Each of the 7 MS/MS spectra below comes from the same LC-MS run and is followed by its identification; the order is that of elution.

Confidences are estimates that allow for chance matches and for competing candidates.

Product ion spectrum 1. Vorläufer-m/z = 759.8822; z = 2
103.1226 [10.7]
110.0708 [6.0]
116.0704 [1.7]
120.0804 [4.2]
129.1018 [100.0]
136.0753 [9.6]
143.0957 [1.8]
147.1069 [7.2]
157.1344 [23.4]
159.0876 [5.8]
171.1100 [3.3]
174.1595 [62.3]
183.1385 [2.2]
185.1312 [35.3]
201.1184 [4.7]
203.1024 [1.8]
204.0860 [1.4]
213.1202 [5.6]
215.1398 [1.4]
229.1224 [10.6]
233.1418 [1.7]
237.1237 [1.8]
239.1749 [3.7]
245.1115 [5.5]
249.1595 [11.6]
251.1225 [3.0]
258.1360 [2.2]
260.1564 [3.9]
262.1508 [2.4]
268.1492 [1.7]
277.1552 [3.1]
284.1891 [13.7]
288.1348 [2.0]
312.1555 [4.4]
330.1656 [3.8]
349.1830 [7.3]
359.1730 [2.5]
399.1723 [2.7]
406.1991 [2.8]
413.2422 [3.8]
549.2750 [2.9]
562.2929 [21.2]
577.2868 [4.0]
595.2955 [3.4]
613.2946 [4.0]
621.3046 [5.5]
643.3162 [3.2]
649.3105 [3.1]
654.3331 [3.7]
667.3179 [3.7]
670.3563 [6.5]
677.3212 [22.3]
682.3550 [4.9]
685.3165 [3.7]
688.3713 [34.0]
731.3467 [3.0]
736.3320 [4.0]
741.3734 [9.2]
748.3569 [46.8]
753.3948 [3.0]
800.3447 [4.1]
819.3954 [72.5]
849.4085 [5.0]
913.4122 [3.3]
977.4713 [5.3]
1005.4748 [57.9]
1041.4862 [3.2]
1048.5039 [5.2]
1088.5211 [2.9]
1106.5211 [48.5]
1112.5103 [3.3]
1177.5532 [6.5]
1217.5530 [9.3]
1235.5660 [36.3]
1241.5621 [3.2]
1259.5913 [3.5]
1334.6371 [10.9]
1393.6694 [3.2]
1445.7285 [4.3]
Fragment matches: 262.1508 y2 +SR | 349.1830 y3 +S | 562.2929 y5 +NV | 677.3212 y6 +D | 748.3569 y7 +A | 819.3954 y8 +A | 1005.4748 y9 +W | 1106.5211 y10 +T | 1235.5660 y11 +E | 1334.6371 y12 +V | 185.1312 b2 +AL | 413.2422 b4 +VE | 1088.5211 y10-H2O | 1217.5530 y11-H2O | 682.3550 b6-H2O | 753.3948 b7-H2O | 157.1344 a2 | 288.1348 internal TW | 312.1555 internal VET-H2O | 330.1656 internal VET | 359.1730 internal TWA
Sequence: ALVETWAADNVSSR
Chance of being right: 99%
Theoretical neutral mass: 1517.7474 Da
Intensity explained: 49%
Stretches of unproven order: A1-L2, N10-V11, S13-R14

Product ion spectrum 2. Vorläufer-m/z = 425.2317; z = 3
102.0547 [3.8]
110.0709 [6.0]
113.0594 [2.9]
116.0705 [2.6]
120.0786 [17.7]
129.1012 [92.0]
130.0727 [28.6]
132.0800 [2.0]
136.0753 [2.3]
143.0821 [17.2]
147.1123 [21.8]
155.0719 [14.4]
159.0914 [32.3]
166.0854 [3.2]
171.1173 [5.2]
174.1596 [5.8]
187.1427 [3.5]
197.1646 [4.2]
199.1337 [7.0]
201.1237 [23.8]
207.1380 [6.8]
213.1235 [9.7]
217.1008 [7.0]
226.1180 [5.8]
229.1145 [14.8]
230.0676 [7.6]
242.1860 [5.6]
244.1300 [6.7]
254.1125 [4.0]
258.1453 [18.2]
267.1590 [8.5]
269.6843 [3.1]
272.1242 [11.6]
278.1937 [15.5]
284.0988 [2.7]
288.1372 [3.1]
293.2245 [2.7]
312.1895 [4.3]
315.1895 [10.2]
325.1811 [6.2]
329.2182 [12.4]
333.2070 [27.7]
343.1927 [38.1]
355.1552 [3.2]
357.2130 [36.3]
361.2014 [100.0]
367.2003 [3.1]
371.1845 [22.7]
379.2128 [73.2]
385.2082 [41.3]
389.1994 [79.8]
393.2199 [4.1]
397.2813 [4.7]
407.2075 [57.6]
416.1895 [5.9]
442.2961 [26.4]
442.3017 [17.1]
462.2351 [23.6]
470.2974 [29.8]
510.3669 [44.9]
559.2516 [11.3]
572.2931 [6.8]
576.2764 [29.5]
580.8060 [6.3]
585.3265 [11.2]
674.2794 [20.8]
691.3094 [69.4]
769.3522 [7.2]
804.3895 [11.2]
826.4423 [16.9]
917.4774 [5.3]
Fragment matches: 147.1123 y1 +K | 462.2351 y3 +WE | 576.2764 y4 +N | 691.3094 y5 +D | 804.3895 y6 +L | 917.4774 y7 +I | 580.8060 y9^2+ +KD | 242.1860 b2 +IK | 357.2130 b3 +D | 470.2974 b4 +I | 129.1012 y1-H2O | 258.1453 y2-H2O | 559.2516 y4-NH3 | 674.2794 y5-NH3 | 572.2931 y9-NH3^2+ | 329.2182 a3 | 442.3017 a4 | 102.0547 imm E | 159.0914 imm W
Sequence: IKDILDNWEK
Chance of being right: 99%
Theoretical neutral mass: 1272.6714 Da
Intensity explained: 35%
Stretches of unproven order: W8-E9

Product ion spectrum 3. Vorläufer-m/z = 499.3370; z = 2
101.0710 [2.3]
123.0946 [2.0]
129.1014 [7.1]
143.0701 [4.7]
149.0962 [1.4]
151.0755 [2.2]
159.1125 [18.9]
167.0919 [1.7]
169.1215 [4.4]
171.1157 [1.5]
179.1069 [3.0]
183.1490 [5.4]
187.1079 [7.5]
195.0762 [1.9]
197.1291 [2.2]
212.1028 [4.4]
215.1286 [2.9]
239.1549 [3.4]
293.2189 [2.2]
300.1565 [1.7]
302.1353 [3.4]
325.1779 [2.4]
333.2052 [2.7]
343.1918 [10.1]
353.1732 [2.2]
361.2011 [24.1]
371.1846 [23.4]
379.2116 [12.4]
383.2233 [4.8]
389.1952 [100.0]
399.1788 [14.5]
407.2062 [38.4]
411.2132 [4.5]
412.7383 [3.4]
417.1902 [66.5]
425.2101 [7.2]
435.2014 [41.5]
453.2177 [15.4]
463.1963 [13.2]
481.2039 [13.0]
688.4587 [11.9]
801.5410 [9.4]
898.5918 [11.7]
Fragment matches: 688.4587 y6 | 801.5410 y7 +L | 898.5918 y8 +P | 197.1291 b2 +VP | 129.1014 y1-H2O
Sequence: VPLTLTLLK
Chance of being right: 90%
Theoretical neutral mass: 996.6583 Da
Intensity explained: 8%
Stretches of unproven order: T4-K9

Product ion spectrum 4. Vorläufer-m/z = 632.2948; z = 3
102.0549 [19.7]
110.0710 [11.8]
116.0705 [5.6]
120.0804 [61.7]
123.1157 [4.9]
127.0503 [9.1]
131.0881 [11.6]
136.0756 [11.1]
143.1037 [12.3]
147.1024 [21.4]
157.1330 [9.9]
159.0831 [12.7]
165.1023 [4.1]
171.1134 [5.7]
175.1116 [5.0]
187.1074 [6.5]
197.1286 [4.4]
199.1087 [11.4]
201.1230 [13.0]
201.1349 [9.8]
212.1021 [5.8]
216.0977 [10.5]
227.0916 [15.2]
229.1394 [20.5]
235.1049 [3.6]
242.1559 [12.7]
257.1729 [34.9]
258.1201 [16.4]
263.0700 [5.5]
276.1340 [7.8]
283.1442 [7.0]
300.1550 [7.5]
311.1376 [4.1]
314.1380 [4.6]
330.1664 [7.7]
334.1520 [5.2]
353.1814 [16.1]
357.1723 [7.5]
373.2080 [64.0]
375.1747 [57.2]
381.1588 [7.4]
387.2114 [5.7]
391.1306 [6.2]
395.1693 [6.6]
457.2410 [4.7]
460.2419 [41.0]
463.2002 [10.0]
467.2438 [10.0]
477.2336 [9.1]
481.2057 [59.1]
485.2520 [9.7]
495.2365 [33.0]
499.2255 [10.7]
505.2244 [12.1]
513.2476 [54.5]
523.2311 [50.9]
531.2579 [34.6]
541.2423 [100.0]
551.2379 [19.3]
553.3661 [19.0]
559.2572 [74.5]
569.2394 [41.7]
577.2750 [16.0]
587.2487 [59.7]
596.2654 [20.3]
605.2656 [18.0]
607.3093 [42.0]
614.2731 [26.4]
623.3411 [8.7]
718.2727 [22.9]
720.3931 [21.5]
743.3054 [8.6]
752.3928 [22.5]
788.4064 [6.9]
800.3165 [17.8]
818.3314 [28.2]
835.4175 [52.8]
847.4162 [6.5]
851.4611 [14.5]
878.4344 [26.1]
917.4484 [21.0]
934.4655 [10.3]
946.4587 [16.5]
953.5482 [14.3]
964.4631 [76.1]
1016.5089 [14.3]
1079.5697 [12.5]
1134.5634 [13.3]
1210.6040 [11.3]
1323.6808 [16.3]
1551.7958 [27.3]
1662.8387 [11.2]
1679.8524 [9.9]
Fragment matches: 373.2080 y3 +PEK | 187.1074 y3^2+ | 460.2419 y4 +S | 607.3093 y5 +F | 720.3931 y6 +L | 835.4175 y7 +D | 964.4631 y8 +E | 1134.5634 y10 +GL | 614.2731 b5 | 818.3314 b7 +M(+15.99)G | 946.4587 y8-H2O | 353.1814 b3-H2O | 596.2654 b5-H2O | 743.3054 b6-H2O | 800.3165 b7-H2O | 102.0549 a1 | 300.1550 internal GLE | 391.1306 internal QDM(+15.99) | 120.0804 imm F
Sequence: EQLQDM(+15.99)GLEDLFSPEK
Chance of being right: 99%
Theoretical neutral mass: 1893.8666 Da
Intensity explained: 29%
Stretches of unproven order: E1-D5, P14-K16

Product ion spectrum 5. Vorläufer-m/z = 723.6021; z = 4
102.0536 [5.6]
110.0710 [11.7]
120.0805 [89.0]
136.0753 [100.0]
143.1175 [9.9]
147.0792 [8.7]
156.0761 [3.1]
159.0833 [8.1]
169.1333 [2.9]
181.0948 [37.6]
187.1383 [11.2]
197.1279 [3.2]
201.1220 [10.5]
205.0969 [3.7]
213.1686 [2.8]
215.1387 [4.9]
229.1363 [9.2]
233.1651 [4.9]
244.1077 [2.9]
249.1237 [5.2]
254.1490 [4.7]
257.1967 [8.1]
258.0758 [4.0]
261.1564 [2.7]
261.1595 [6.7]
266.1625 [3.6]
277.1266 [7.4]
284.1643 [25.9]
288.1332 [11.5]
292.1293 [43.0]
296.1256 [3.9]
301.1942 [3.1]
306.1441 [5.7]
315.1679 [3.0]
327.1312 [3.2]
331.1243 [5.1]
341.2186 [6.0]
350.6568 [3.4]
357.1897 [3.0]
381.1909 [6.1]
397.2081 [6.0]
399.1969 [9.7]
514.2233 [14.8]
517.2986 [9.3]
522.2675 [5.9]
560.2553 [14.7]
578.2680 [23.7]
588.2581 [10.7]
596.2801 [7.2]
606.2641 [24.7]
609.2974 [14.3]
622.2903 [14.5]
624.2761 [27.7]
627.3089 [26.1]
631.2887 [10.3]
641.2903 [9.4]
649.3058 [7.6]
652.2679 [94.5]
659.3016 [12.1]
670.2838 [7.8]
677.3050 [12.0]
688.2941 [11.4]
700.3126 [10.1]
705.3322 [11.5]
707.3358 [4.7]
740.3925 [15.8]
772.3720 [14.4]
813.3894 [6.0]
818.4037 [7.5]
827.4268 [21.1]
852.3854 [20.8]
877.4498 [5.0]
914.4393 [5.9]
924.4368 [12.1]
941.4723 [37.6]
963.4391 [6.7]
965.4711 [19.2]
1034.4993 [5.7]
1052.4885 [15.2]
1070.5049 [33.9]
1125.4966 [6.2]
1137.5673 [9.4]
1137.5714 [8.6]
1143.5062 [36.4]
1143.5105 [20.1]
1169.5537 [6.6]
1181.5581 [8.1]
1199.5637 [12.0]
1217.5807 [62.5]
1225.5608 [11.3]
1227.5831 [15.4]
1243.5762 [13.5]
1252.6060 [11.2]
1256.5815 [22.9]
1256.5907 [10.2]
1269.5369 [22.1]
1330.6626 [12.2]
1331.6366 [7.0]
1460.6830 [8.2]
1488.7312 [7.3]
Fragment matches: 399.1969 y3 +DHK | 514.2233 y4 +D | 627.3089 y5 +L | 740.3925 y6 +L | 827.4268 y7 +S | 941.4723 y8 +N | 1070.5049 y9 +E | 1217.5807 y10 +F | 609.2974 y10^2+ | 1330.6626 y11 +I | 1488.7312 y13 +GT | 818.4037 y14^2+ +F | 292.1293 b2 +YQ | 700.3126 b6 | 350.6568 b6^2+ | 813.3894 b7 +I | 914.4393 b8 +T | 1143.5062 b11 +GGD | 1256.5907 b12 +I | 1460.6830 b14 +FG | 266.1625 y2-H2O | 381.1909 y3-H2O | 924.4368 y8-NH3 | 1199.5637 y10-H2O | 1125.4966 b11-H2O | 197.1279 internal IT-H2O | 201.1220 internal SL | 205.0969 internal FG | 215.1387 internal IT | 233.1651 internal IF-CO | 261.1595 internal IF | 288.1332 internal FGT-H2O | 306.1441 internal FGT | 315.1679 internal NSL | 331.1243 internal ENS | 102.0536 imm E | 110.0710 imm H | 120.0805 imm F | 136.0753 imm Y
Sequence: YQVGDHITGGDIFGTIFENSLLDDHK
Chance of being right: 99%
Theoretical neutral mass: 2890.3774 Da
Intensity explained: 48%
Stretches of unproven order: Y1-Q2, V3-H6, G9-D11, D24-K26

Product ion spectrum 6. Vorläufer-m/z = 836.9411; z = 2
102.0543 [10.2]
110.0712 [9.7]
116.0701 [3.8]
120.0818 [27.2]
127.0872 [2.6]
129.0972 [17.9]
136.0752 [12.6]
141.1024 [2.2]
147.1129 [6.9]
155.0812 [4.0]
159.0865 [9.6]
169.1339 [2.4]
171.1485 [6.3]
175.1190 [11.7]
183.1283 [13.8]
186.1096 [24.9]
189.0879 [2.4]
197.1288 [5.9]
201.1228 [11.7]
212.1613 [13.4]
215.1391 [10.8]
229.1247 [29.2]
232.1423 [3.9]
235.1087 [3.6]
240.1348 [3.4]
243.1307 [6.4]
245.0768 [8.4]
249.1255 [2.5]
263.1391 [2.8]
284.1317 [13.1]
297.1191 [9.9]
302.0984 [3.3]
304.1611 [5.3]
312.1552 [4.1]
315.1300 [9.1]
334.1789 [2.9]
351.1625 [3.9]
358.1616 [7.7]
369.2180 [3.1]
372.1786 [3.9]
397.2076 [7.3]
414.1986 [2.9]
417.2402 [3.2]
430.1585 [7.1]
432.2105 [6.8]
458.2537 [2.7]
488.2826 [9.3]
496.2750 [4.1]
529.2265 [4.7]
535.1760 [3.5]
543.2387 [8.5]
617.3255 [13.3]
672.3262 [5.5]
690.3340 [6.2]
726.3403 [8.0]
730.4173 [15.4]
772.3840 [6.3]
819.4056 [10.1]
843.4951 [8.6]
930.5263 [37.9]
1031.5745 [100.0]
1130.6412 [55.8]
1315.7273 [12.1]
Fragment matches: 175.1190 y1 +R | 304.1611 y2 +E | 488.2826 y4 +AI | 617.3255 y5 +E | 730.4173 y6 +L | 843.4951 y7 +L | 930.5263 y8 +S | 1031.5745 y9 +T | 1130.6412 y10 +V | 1315.7273 y12 +GQ | 358.1616 b3 +LDE | 543.2387 b5 +GQ | 201.1228 a2 | 189.0879 internal TS | 245.0768 internal DE | 297.1191 internal EGQ-H2O | 302.0984 internal DEG | 315.1300 internal EGQ | 414.1986 internal EGQV | 430.1585 internal DEGQ | 102.0543 imm E
Sequence: LDEGQVTSLLEAIER
Chance of being right: 99%
Theoretical neutral mass: 1671.8679 Da
Intensity explained: 52%
Stretches of unproven order: L1-E3, G4-Q5, A12-I13

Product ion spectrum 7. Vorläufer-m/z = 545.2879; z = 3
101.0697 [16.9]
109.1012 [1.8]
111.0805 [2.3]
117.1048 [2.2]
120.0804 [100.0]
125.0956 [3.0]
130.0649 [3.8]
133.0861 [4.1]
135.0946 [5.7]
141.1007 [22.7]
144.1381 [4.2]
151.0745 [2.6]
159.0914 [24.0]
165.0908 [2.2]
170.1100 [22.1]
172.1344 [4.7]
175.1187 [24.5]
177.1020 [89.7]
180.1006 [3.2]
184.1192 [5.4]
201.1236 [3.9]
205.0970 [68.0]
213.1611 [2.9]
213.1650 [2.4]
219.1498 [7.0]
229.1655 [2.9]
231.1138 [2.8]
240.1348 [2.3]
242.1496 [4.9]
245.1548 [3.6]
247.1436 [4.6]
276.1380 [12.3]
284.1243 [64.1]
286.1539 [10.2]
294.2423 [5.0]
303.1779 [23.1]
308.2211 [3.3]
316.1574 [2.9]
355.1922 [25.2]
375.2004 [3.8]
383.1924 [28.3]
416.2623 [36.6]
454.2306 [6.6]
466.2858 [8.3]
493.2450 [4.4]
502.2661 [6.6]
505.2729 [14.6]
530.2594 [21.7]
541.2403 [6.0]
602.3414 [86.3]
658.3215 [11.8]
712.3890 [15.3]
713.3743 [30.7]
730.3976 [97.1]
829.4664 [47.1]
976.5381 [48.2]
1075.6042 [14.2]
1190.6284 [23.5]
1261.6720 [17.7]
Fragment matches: 175.1187 y1 +R | 303.1779 y2 +Q | 416.2623 y3 +L | 602.3414 y4 +W | 730.3976 y5 +Q | 829.4664 y6 +V | 976.5381 y7 +F | 1075.6042 y8 +V | 1190.6284 y9 +D | 1261.6720 y10 +A | 205.0970 b2 +GF | 276.1380 b3 +A | 658.3215 b7 | 286.1539 y2-NH3 | 713.3743 y5-NH3 | 541.2403 b6-H2O | 177.1020 a2 | 219.1498 internal VF-CO | 240.1348 internal APA | 242.1496 internal LQ | 247.1436 internal VF | 284.1243 internal PAD | 375.2004 internal FVQ | 383.1924 internal PADV | 530.2594 internal PADVF | 101.0697 imm Q | 120.0804 imm F | 159.0914 imm W
Sequence: GFAPADVFVQWLQR
Chance of being right: 99%
Theoretical neutral mass: 1632.8413 Da
Intensity explained: 82%
Stretches of unproven order: G1-F2

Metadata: The digesting enzyme was trypsin.